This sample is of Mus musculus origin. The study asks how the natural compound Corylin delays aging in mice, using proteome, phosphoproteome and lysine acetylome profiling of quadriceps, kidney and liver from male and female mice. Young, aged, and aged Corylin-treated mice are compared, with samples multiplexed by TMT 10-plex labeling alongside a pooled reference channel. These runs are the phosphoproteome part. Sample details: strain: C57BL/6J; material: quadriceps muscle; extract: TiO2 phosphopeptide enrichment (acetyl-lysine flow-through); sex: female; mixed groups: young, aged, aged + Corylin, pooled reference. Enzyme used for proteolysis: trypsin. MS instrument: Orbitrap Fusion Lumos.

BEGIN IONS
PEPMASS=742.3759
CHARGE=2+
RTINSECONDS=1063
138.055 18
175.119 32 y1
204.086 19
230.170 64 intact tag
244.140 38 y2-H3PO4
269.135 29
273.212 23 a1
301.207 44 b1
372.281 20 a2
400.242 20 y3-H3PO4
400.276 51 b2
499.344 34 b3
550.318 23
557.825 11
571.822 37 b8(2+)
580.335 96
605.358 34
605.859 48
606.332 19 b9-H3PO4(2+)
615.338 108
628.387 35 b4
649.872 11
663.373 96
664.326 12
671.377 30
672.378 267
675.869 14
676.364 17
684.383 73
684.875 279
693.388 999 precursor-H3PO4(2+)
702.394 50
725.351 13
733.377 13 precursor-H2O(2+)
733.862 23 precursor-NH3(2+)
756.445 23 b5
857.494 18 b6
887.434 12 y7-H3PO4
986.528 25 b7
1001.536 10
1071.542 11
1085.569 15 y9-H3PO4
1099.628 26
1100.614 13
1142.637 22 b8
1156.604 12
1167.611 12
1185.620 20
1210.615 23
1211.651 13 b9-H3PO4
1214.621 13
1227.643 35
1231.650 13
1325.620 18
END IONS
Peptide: [+229.1629]-AVVEQTERS[+79.9663]R [confident, 99%]
PTMs: a TMT 6/10/11-plex tag on the N-terminus and phosphorylation on S9
Calculated mass: 1482.7395 Da
Mass error: -1.5 ppm